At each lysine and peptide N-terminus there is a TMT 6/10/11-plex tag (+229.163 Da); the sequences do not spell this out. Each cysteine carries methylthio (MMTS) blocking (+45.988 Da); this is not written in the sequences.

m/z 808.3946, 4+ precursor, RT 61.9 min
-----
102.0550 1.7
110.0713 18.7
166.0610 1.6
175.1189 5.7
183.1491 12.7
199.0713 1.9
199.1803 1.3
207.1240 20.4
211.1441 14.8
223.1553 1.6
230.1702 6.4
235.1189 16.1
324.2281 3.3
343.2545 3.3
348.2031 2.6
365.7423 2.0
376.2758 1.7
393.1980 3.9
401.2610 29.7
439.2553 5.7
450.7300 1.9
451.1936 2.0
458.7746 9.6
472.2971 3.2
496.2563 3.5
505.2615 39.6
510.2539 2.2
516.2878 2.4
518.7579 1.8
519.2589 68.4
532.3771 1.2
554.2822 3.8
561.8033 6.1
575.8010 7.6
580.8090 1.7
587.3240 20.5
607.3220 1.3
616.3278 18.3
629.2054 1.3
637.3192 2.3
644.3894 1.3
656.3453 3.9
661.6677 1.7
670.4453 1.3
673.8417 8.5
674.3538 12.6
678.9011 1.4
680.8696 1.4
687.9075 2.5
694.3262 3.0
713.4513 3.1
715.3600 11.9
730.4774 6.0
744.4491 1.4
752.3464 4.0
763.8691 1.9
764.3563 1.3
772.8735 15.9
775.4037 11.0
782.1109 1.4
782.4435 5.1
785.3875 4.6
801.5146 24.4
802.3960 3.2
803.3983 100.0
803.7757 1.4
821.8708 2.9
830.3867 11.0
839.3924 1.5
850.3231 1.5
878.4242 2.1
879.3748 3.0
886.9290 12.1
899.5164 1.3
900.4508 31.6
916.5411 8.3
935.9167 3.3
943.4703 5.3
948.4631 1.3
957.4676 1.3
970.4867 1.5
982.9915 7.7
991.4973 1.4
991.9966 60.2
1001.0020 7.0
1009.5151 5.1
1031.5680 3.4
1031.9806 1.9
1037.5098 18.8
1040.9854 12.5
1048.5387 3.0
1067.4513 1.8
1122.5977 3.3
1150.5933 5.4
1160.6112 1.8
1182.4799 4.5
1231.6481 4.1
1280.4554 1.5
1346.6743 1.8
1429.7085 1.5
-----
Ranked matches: {"IEDSEPHIPLIDDT[Phospho]DAEDDAPTKR": "confident, 99%"}
Monoisotopic mass: 3229.5433 Da; Mass error: +1.8 ppm; Share of listed intensity explained: 84%; Protein match: Plasma membrane calcium-transporting ATPase 1 (Atp2b1, G5E829); Taxon: Mus musculus; Stretches of unproven order: P9-L10, D12-T14, P21-T22
Ion assignments:
- 803.3983: b5
- 519.2589: b7++
- 991.9966: y16-H3PO4++
- 900.4508: b6
- 401.2610: y5++
- 801.5146: y5
- 587.3240: b3
- 207.1240: PH-CO internal
- 1037.5098: b7
- 110.0713: immonium H
- 616.3278: y9++
- 235.1189: PH internal
- 772.8735: y12-H3PO4++
- 211.1441: IP internal
- 183.1491: IP-CO internal
- 674.3538: b4
- 1040.9854: y16++
- 886.9290: y14-H3PO4++
- 715.3600: y11-H3PO4++
- 830.3867: y13-H3PO4++
- 775.4037: a5
- 458.7746: y6++
- 673.8417: y10++
- 916.5411: y6
- 575.8010: b8++
- 230.1702: whole tag
- 730.4774: y4
- 439.2553: PLID internal
- 175.1189: y1
- 1150.5933: b8
- 943.4703: y15-H3PO4++
- 1009.5151: a7
- 785.3875: b5-H2O
- 1231.6481: y9
- 656.3453: b4-H2O
- 554.2822: PLIDD internal
- 1031.5680: y7
- 324.2281: IPL internal
- 1122.5977: a8
- 935.9167: y14++
- 343.2545: b1
- 472.2971: b2
- 713.4513: y4-NH3
- 1048.5387: y17-H3PO4++
- 879.3748: y13++
- 694.3262: y16+++
- 348.2031: PHI internal
- 516.2878: y7++
- 510.2539: b7-H2O++
- 451.1936: SEPH internal
- 365.7423: y4++
- 1031.9806: y16-H2O++
- 1346.6743: y10
- 1160.6112: y8
- 102.0550: immonium E
- 580.8090: y8++
- 1429.7085: y11-H3PO4
- 680.8696: b10++
- 899.5164: y6-NH3
- 607.3220: y9-H2O++
- 532.3771: y2

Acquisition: The sample material stems from Mus musculus. Experimental condition: strain: C57BL/6J; material: quadriceps muscle; extract: TiO2 phosphopeptide enrichment (acetyl-lysine flow-through); sex: male; mixed groups: young, aged, aged + Corylin, pooled reference. The proteins underwent trypsin digestion. Instrument: Orbitrap Fusion Lumos.